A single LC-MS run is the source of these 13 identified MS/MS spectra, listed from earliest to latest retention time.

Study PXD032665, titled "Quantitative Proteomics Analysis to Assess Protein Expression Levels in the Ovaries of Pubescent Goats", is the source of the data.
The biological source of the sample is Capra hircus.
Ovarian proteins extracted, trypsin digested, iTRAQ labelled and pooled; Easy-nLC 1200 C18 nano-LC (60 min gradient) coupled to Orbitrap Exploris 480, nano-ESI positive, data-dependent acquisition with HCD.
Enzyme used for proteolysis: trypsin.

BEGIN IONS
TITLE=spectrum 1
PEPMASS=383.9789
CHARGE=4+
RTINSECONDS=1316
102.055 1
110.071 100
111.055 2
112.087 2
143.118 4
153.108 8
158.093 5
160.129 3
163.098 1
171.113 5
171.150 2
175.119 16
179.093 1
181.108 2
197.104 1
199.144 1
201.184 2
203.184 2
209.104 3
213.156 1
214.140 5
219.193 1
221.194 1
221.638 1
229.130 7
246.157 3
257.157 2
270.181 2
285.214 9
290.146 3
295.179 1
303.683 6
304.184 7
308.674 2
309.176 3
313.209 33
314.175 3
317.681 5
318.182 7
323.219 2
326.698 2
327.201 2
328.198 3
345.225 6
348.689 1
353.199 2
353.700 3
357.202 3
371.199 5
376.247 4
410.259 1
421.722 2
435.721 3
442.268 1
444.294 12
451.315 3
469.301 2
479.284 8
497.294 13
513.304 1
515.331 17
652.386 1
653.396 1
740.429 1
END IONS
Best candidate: [iTRAQ8plex]-AHNNEIVK[iTRAQ8plex]
Est. probability: 98%
Matched intensity: 33% | Order taken from the database: I6-V7
Assignments: 110.071 [Imm-H]; 371.199 [b4++]; 376.247 [b1]; 435.721 [b5++]; 451.315 [y1]; 314.175 [b3++]; 257.157 [b2++]; 513.304 [b2]; 102.055 [Imm-E]

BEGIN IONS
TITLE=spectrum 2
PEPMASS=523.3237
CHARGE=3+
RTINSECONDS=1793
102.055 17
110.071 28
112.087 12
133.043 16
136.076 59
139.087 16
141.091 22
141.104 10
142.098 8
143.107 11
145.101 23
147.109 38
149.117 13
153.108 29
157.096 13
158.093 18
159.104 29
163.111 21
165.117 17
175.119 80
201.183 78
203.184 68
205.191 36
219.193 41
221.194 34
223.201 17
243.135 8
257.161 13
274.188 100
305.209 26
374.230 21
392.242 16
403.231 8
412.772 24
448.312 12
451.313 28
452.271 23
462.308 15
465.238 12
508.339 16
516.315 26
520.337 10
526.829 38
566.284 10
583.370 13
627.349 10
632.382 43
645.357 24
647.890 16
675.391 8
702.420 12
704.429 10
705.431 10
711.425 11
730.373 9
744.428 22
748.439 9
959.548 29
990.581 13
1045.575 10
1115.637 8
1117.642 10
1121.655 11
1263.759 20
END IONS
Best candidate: [iTRAQ8plex]-SK[iTRAQ8plex]VELEVR
Est. probability: 99%
Matched intensity: 31% | Order taken from the database: none
Assignments: 274.188 [y2]; 175.119 [y1]; 526.829 [b4++]; 516.315 [y4]; 412.772 [b2++]; 645.357 [y5]; 744.428 [y6]; 158.093 [y1-NH3]; 102.055 [Imm-E]; 647.890 [b6++]; 392.242 [b1]; 462.308 [b3++]; 257.161 [y2-NH3]; 583.370 [b5++]; 112.087 [Imm-R-NH3]; 627.349 [y5-H2O]; 403.231 [y3]

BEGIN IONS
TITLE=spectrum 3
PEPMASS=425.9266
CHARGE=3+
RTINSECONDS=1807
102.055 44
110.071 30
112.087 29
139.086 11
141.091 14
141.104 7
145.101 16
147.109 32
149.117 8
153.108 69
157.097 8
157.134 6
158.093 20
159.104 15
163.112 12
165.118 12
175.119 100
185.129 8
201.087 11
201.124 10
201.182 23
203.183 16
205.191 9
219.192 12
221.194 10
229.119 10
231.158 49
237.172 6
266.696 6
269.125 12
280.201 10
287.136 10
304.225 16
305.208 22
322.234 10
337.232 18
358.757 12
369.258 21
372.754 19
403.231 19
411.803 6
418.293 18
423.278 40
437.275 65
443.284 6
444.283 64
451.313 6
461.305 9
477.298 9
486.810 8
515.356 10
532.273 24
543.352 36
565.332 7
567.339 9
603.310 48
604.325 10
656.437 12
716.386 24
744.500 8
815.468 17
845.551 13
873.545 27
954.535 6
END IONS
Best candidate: [iTRAQ8plex]-RVLAEVER
Est. probability: 99%
Matched intensity: 51% | Order taken from the database: none
Assignments: 175.119 [y1]; 437.275 [b5++]; 231.158 [b1++]; 603.310 [y5]; 102.055 [Imm-E]; 543.352 [b2-NH3]; 112.087 [Imm-R-NH3]; 873.545 [b5]; 532.273 [y4]; 716.386 [y6]; 158.093 [y1-NH3]; 372.754 [b4++]; 403.231 [y3]; 337.232 [b3++]; 815.468 [y7]; 845.551 [a5]; 656.437 [b3-NH3]; 201.087 [AE internal]; 287.136 [y2-NH3]; 229.119 [EV internal]; 201.124 [EV-CO internal]; 461.305 [b1]; 744.500 [b4]; 185.129 [LA internal]; 486.810 [b6++]; 157.134 [LA-CO internal]

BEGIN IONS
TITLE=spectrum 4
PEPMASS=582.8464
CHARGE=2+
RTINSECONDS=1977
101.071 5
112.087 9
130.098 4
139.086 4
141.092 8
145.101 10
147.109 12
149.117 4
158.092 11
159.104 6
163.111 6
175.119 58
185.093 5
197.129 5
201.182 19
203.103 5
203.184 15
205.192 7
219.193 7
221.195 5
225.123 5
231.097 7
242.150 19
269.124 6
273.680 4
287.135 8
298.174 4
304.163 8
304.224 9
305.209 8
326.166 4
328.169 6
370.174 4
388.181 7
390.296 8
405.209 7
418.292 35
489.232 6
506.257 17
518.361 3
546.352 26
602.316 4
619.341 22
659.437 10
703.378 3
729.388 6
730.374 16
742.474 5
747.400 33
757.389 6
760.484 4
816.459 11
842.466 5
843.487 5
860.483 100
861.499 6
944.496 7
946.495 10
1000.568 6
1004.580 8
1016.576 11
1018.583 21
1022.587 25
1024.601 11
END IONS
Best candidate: [iTRAQ8plex]-LQLTTER
Est. probability: 99%
Matched intensity: 42% | Order taken from the database: none
Assignments: 175.119 [y1]; 418.292 [b1]; 747.400 [y6]; 546.352 [b2]; 619.341 [y5]; 506.257 [y4]; 730.374 [y6-NH3]; 158.092 [y1-NH3]; 659.437 [b3]; 112.087 [Imm-R-NH3]; 304.163 [y2]; 287.135 [y2-NH3]; 390.296 [a1]; 405.209 [y3]; 388.181 [y3-NH3]; 729.388 [y6-H2O]; 489.232 [y4-NH3]; 101.071 [Imm-Q]; 742.474 [b4-H2O]; 602.316 [y5-NH3]; 760.484 [b4]; 518.361 [a2]

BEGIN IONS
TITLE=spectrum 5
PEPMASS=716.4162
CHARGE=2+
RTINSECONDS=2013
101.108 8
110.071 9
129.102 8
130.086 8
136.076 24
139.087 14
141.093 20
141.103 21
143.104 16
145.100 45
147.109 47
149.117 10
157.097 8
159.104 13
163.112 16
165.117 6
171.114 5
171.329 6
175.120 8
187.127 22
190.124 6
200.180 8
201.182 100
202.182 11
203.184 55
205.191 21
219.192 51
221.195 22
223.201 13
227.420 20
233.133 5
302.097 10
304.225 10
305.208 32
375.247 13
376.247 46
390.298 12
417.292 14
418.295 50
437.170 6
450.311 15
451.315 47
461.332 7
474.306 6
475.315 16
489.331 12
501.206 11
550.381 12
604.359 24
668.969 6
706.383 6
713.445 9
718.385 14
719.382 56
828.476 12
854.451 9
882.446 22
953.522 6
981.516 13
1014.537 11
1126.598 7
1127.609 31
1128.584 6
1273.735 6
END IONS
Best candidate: [iTRAQ8plex]-IGEDYVK[iTRAQ8plex]
Est. probability: 99%
Matched intensity: 31% | Order taken from the database: none
Assignments: 719.382 [b4]; 418.295 [b1]; 451.315 [y1]; 305.208 [intact tag]; 604.359 [b3]; 136.076 [Imm-Y]; 882.446 [b5]; 475.315 [b2]; 981.516 [b6]; 550.381 [y2]; 828.476 [y4]; 390.298 [a1]; 1014.537 [y6]; 302.097 [GED internal]; 854.451 [a5]; 713.445 [y3]; 953.522 [a6]

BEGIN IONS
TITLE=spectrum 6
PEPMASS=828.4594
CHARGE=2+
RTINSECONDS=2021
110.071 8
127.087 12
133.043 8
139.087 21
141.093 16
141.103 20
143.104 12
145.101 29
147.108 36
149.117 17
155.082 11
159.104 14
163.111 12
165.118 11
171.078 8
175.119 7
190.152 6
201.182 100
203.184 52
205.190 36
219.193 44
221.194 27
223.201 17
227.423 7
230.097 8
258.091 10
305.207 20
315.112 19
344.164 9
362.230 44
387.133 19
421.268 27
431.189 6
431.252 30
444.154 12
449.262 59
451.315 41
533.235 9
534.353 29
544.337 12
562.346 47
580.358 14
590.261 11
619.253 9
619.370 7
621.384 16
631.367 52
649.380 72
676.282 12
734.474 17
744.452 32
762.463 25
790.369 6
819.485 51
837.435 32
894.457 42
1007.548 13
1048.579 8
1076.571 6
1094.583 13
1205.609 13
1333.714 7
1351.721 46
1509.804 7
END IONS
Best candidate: [iTRAQ8plex]-GSLSLGPC[Carbamidomethyl]EK[iTRAQ8plex]
Est. probability: 99%
Matched intensity: 54% | Order taken from the database: P7-C8
Assignments: 649.380 [b4]; 449.262 [b2]; 631.367 [b4-H2O]; 819.485 [b6]; 562.346 [b3]; 362.230 [b1]; 894.457 [y5]; 451.315 [y1]; 837.435 [y4]; 744.452 [b5-H2O]; 431.252 [b2-H2O]; 534.353 [a3]; 421.268 [a2]; 762.463 [b5]; 387.133 [PC[Carbamidomethyl]E internal]; 315.112 [GPC[Carbamidomethyl] internal]; 621.384 [a4]; 580.358 [y2]; 1205.609 [b9]; 1007.548 [y6]; 1094.583 [y7]; 544.337 [b3-H2O]; 127.087 [GP-CO internal]; 444.154 [GPC[Carbamidomethyl]E internal]; 155.082 [GP internal]; 258.091 [PC[Carbamidomethyl] internal]; 230.097 [PC[Carbamidomethyl]-CO internal]; 1048.579 [a8]; 133.043 [Imm-C(cam)]; 1076.571 [b8]

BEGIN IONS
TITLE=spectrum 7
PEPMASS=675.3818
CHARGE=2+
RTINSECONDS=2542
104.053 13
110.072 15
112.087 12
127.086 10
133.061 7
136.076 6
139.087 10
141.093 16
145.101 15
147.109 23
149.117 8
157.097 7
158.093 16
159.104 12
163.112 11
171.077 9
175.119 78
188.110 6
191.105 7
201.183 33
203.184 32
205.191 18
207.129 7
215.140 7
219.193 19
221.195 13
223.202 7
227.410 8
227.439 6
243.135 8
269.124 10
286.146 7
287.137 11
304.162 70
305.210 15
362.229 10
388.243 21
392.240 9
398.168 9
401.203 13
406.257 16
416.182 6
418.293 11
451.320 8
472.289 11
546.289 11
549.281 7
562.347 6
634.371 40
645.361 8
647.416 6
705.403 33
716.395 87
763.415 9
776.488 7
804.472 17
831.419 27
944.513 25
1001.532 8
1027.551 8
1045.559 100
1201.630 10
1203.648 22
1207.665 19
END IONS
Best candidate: [iTRAQ8plex]-TLDAVLEER
Est. probability: 99%
Matched intensity: 44% | Order taken from the database: L6-E7
Assignments: 716.395 [y6]; 175.119 [y1]; 304.162 [y2]; 634.371 [b3]; 705.403 [b4]; 831.419 [y7]; 944.513 [y8]; 804.472 [b5]; 158.093 [y1-NH3]; 406.257 [b1]; 305.210 [intact tag]; 112.087 [Imm-R-NH3]; 287.137 [y2-NH3]; 546.289 [y4]; 645.361 [y5]; 243.135 [LE internal]; 286.146 [y2-H2O]; 215.140 [LE-CO internal]; 416.182 [y3-NH3]

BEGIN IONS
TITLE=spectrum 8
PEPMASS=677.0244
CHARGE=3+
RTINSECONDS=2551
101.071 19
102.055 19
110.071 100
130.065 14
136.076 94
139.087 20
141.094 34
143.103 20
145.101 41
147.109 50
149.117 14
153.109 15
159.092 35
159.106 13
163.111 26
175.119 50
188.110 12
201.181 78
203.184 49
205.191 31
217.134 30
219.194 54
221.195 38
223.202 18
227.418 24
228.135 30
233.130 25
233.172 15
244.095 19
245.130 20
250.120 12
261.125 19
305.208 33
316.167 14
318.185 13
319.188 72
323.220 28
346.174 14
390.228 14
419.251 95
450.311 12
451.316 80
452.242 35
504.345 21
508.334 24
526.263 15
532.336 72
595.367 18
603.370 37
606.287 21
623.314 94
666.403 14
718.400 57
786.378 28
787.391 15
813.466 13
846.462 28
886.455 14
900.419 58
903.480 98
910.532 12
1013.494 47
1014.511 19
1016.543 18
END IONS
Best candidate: [iTRAQ8plex]-NLADQGIINYPYSTR
Est. probability: 99%
Matched intensity: 40% | Order taken from the database: Y12-T14
Assignments: 903.480 [b6]; 419.251 [b1]; 136.076 [Imm-Y]; 623.314 [y5]; 532.336 [b2]; 900.419 [y7]; 718.400 [b4]; 175.119 [y1]; 1013.494 [y8]; 603.370 [b3]; 786.378 [y6]; 846.462 [b5]; 504.345 [a2]; 606.287 [y5-NH3]; 101.071 [Imm-Q]; 526.263 [y4]; 886.455 [b6-NH3]; 346.174 [y3-NH3]

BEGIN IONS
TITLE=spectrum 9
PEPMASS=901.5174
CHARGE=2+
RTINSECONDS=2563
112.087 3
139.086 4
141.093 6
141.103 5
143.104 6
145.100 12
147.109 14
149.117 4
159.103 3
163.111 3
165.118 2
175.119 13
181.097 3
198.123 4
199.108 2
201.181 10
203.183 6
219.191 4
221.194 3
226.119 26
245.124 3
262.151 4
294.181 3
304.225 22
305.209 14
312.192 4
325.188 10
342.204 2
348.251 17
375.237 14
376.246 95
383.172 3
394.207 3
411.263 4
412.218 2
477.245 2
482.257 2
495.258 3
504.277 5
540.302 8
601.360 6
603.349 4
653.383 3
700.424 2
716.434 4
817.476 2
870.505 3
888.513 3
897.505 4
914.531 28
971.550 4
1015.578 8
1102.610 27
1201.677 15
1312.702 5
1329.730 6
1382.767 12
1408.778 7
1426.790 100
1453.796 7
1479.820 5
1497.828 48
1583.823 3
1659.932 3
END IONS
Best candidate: [iTRAQ8plex]-APQVSTPTLVEISR
Est. probability: 99%
Matched intensity: 68% | Order taken from the database: none
Assignments: 1426.790 [y13]; 376.246 [b1]; 914.531 [y8]; 1102.610 [y10]; 226.119 [PQ internal]; 348.251 [a1]; 1201.677 [y11]; 375.237 [y3]; 175.119 [y1]; 325.188 [PQV internal]; 540.302 [PTLVE internal]; 1015.578 [y9]; 1408.778 [y13-H2O]; 601.360 [b3]; 1329.730 [y12]; 1312.702 [y12-NH3]; 504.277 [y4]; 312.192 [PTL internal]; 716.434 [y6]; 411.263 [PTLV internal]; 262.151 [y2]; 198.123 [PQ-CO internal]; 897.505 [y8-NH3]; 603.349 [y5]; 294.181 [PTL-H2O internal]; 888.513 [b6]; 653.383 [PTLVEI internal]; 245.124 [y2-NH3]; 181.097 [TP-H2O internal]; 870.505 [b6-H2O]; 112.087 [Imm-R-NH3]; 412.218 [PQVS internal]; 700.424 [b4]; 199.108 [TP internal]; 342.204 [LVE internal]; 817.476 [y7]

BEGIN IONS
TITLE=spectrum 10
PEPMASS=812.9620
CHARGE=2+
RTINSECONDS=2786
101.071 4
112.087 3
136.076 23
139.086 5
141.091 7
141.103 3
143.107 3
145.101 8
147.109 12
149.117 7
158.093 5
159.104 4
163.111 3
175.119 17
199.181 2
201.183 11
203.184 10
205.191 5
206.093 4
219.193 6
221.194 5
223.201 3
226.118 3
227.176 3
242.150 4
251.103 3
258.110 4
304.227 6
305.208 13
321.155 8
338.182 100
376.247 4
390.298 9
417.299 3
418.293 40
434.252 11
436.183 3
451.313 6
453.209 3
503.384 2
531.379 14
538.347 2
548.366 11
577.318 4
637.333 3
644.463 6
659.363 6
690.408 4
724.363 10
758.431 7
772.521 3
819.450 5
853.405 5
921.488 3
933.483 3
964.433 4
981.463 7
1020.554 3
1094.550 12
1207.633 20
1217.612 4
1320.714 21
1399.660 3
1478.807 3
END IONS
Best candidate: [iTRAQ8plex]-IIIQESALDYR
Est. probability: 99%
Matched intensity: 59% | Order taken from the database: A7-L8
Assignments: 338.182 [y2]; 418.293 [b1]; 136.076 [Imm-Y]; 1207.633 [y10]; 175.119 [y1]; 531.379 [b2]; 1094.550 [y9]; 724.363 [y6]; 390.298 [a1]; 321.155 [y2-NH3]; 981.463 [y8]; 644.463 [b3]; 158.093 [y1-NH3]; 853.405 [y7]; 242.150 [IQ internal]; 258.110 [QE internal]; 101.071 [Imm-Q]; 964.433 [y8-NH3]; 772.521 [b4]; 436.183 [y3-NH3]; 227.176 [II internal]; 453.209 [y3]; 112.087 [Imm-R-NH3]; 637.333 [y5]; 199.181 [II-CO internal]; 503.384 [a2]

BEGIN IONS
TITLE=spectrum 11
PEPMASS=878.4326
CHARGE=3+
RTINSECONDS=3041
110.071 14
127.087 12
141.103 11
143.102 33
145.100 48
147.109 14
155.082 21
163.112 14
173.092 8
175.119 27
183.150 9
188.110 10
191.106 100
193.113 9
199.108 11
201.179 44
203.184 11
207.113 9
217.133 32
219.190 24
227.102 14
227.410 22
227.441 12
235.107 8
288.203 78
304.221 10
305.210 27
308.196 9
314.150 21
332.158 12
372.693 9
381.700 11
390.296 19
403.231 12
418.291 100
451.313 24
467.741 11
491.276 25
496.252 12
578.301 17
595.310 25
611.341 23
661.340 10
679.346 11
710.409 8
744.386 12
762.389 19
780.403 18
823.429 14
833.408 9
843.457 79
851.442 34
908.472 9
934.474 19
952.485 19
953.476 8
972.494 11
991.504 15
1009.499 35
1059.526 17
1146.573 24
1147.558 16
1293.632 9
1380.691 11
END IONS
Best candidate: [iTRAQ8plex]-GESTTATGPFSFSSEPTLEDIR
Est. probability: 99%
Matched intensity: 40% | Order taken from the database: G1-E2, P9-S11, P16-E19
Assignments: 843.457 [y7]; 288.203 [y2]; 1009.499 [b8]; 851.442 [b6]; 305.210 [intact tag]; 175.119 [y1]; 491.276 [b2]; 1146.573 [y10]; 314.150 [PFS-H2O internal]; 762.389 [b5-H2O]; 934.474 [b7-H2O]; 952.485 [b7]; 780.403 [b5]; 578.301 [b3]; 1059.526 [y9]; 991.504 [b8-H2O]; 403.231 [y3]; 332.158 [PFS internal]; 679.346 [b4]; 972.494 [y8]; 661.340 [b4-H2O]; 193.113 [y3-H2O++]; 1293.632 [y11]

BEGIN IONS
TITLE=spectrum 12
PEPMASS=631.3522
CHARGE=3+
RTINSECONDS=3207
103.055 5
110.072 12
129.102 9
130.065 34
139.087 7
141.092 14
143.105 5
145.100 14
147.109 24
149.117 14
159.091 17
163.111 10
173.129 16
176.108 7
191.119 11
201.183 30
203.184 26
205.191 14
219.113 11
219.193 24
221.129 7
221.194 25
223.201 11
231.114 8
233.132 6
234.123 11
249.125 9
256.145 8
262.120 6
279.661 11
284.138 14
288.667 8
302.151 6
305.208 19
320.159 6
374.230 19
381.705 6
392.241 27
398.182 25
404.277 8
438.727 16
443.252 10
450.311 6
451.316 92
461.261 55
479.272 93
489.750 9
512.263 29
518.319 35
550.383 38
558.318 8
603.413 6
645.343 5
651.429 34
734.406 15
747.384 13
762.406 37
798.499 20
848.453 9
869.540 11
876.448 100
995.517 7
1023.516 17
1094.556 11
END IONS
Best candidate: [iTRAQ8plex]-SSPWNFAFTVK[iTRAQ8plex]
Est. probability: 99%
Matched intensity: 58% | Order taken from the database: P3-W4
Assignments: 876.448 [b5]; 479.272 [b2]; 451.316 [y1]; 461.261 [b2-H2O]; 550.383 [y2]; 762.406 [b4]; 651.429 [y3]; 392.241 [b1]; 398.182 [PWN internal]; 798.499 [y4]; 159.091 [Imm-W]; 1023.516 [b6]; 734.406 [a4]; 284.138 [PW internal]; 234.123 [NF-CO internal]; 869.540 [y5]; 1094.556 [b7]; 219.113 [FA internal]; 848.453 [a5]; 249.125 [FT internal]; 256.145 [PW-CO internal]; 231.114 [FT-H2O internal]; 558.318 [b3-H2O]; 995.517 [a6]; 221.129 [FT-CO internal]; 302.151 [AFT-H2O internal]; 262.120 [NF internal]; 320.159 [AFT internal]

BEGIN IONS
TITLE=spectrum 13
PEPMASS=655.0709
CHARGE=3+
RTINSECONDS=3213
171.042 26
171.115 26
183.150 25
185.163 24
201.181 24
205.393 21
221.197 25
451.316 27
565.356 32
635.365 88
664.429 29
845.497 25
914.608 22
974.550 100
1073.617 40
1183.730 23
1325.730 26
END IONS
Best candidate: [iTRAQ8plex]-SVSGPIEVLLVNK[iTRAQ8plex]
Est. probability: 99%
Matched intensity: 58% | Order taken from the database: S1-G4, P5-I6
Assignments: 974.550 [b7]; 635.365 [b4]; 1073.617 [b8]; 565.356 [y2]; 664.429 [y3]; 451.316 [y1]; 845.497 [b6]